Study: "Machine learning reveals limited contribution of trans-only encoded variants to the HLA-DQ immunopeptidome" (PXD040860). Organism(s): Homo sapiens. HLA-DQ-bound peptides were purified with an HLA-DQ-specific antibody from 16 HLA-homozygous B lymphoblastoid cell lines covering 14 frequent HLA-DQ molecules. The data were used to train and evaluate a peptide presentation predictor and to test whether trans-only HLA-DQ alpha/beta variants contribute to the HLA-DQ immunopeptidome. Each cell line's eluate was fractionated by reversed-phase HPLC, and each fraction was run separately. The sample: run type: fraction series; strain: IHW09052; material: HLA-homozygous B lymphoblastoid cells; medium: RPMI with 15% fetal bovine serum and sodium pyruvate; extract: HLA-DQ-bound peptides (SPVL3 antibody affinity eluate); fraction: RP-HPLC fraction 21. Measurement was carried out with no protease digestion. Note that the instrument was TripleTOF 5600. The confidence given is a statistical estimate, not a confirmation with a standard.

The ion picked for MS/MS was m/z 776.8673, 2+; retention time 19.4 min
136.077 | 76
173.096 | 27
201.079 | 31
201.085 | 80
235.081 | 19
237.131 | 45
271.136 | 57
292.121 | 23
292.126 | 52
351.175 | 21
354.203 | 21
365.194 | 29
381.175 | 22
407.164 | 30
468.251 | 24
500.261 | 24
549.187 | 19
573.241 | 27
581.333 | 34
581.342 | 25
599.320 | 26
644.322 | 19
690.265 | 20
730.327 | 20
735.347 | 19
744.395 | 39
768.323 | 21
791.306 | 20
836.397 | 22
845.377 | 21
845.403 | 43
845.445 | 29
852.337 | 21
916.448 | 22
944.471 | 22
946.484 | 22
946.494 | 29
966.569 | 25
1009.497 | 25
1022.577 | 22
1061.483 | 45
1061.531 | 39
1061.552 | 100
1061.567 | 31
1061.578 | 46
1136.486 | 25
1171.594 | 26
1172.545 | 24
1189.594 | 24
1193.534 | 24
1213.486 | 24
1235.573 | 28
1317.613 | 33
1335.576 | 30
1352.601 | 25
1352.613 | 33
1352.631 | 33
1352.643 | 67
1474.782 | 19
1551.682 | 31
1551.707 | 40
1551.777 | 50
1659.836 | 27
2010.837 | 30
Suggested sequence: AEYQDTTYINHVV
Assignment confidence: 0.99
Molecular formula: C69H101N17O24; Calculated monoisotopic mass: 1551.7205 Da; Precursor neutral mass: 1551.720 Da
Assignments: 201.085 is b2 | 136.077 is imm(Y) | 1352.643 is y11 | 744.395 is y6 | 1061.531 is y9 | 946.494 is y8 | 365.194 is INH internal | 845.445 is y7 | 1171.594 is y10-H2O | 581.342 is y5 | 468.251 is y4 | 1189.594 is y10 | 1172.545 is y10-NH3 | 351.175 is NHV internal | 791.306 is b7-H2O | 690.265 is b6-H2O